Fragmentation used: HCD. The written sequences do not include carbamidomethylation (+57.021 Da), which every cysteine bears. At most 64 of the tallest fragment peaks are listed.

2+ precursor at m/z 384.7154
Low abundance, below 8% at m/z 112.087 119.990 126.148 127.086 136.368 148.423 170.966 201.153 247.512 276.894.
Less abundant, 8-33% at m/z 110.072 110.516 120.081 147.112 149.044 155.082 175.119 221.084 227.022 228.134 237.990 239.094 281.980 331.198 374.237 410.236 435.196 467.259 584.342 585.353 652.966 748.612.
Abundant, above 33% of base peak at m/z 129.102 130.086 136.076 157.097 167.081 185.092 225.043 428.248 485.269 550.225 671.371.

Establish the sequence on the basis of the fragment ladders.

With m/z 384.7154 and charge 2+, the precursor has a neutral mass of 767.416 Da.

y fragments, read from the C-terminus, starting with one water and one proton (19.018):
y1 147.112: +128.094 = K
y3 331.198: +184.086 = a gap that fits P + S (order open)
y4 428.248: +97.050 = P
y5 485.269: +57.021 = G
y6 584.342: +99.073 = V
y7 671.371: +87.029 = S
From the last y ion up to MH+: 97.05 = P

Combined: PSVGP<gap 184.086>K. These steps give only the mass of each gap.

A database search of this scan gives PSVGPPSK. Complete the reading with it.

PS accounts for the 184.086 gap (calc. 184.085).
Calculated mass 767.418 Da; observed 767.416 Da.

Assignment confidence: secure
Marked peaks:
m/z 147.112: y1
m/z 331.198: y3
m/z 428.248: y4
m/z 485.269: y5
m/z 584.342: y6
m/z 671.371: y7
m/z 185.092: b2
m/z 129.102: y1-H2O
m/z 130.086: y1-NH3
m/z 410.236: y4-H2O
m/z 467.259: y5-H2O
m/z 167.081: b2-H2O
m/z 157.097: a2
m/z 127.086: internal GP-CO
m/z 155.082: internal GP